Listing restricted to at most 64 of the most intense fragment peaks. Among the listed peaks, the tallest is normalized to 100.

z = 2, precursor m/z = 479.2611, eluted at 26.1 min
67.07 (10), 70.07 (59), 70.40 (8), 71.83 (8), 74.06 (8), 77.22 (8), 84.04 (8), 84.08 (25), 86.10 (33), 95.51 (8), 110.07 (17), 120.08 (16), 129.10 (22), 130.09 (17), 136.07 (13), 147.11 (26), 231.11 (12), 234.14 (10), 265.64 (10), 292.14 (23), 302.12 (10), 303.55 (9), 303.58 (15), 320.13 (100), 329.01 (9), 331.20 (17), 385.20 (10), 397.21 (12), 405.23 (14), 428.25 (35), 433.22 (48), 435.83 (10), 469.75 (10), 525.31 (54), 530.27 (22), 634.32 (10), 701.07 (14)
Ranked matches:
- (fo)-GPHLPPPSK (0.85)
Mods: formylation on the N-terminus
Mass error: -0.3 ppm
Share of listed intensity explained: 75%
Protein's organism: Bos taurus
Order taken from the database: G1-H3
Peak assignments: 320.13 (b(3)), 70.07 (imm(P)), 525.31 (y(5)), 433.22 (b(4)), 428.25 (y(4)), 86.10 (imm(L/I)), 147.11 (y(1)), 84.08 (imm(K-NH3)), 292.14 (a(3)), 129.10 (y(1)-H2O), 530.27 (b(5)), 130.09 (y(1)-NH3), 331.20 (y(3)), 110.07 (imm(H)), 405.23 (a(4)), 397.21 (b(8)-H2O^2), 234.14 (y(2)), 265.64 (b(5)^2), 302.12 (b(3)-H2O)

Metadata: The analysed material came from Bos taurus. Experimental condition: strain: German Holstein; material: kidney cortex and medulla; medium: total mixed ration, 15% crude protein. Cleaved with trypsin. Analysis was carried out on Q Exactive HF.